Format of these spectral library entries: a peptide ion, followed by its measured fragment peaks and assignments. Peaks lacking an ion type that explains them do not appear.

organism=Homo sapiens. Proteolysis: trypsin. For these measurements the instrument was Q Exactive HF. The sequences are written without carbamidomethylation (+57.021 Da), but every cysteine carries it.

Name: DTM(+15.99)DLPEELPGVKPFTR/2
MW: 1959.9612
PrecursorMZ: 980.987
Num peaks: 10
217.0818 171 b2
263.0687 214 internal-M(+15.99)D
364.1174 455 b3
479.1449 554 b4
520.2913 260 y4
648.3837 142 y5
685.3727 200 y12 2+
901.5144 642 y8
1014.5933 170 y9
1369.7604 999 y12
P(correct): 99%